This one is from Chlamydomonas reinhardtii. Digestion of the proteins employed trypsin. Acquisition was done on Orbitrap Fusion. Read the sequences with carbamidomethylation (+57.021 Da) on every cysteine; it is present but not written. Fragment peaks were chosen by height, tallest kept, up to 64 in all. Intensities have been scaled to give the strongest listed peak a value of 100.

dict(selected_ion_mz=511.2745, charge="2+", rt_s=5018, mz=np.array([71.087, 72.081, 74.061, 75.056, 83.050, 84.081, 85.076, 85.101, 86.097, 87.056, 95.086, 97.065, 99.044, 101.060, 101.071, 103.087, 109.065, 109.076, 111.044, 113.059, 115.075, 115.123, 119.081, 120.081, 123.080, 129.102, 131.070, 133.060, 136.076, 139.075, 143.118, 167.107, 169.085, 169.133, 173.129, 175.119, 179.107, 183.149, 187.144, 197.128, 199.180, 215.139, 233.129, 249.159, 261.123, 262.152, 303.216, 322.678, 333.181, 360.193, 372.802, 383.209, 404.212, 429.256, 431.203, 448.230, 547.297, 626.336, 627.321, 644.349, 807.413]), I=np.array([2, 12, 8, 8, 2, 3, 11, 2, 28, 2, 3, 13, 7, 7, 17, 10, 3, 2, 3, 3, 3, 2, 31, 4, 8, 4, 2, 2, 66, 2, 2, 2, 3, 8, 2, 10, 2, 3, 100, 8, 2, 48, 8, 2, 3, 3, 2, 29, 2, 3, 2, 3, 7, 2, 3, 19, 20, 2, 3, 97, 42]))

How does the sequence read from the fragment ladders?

The precursor, m/z 511.2745 with charge state 2+, has neutral mass 1020.534 Da.

y ladder, starting at 19.018 for water plus a proton, read from the C-terminus:
y1 175.119: +156.101 = R
y2 262.152: +87.033 = S
y3 448.230: +186.078 = W
y4 547.297: +99.067 = V
y5 644.349: +97.052 = P
y6 807.413: +163.064 = Y
From the final y ion to the whole peptide (MH+): 214.13 = possibly L/I + T (order not shown)

Putting the steps together: (214.13 Da)YPVWSR. This is not a full sequence.

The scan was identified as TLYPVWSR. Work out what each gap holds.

214.13 = TL (calculated 214.132)
Peptide mass: 1020.539 Da (calculated).

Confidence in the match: firm
Assigned peaks: immonium V at 72.081 | a1 at 74.061 | immonium L/I at 86.097 | immonium Y at 136.076 | y1 at 175.119 | a2 at 187.144 | b2-H2O at 197.128 | b2 at 215.139 | internal YP-CO at 233.129 | internal YP at 261.123 | y2 at 262.152 | y5^2 at 322.678 | b3-H2O at 360.193 | internal PVW at 383.209 | y6^2 at 404.212 | y3-NH3 at 431.203 | y3 at 448.230 | y4 at 547.297 | y5-H2O at 626.336 | y5-NH3 at 627.321 | y5 at 644.349 | y6 at 807.413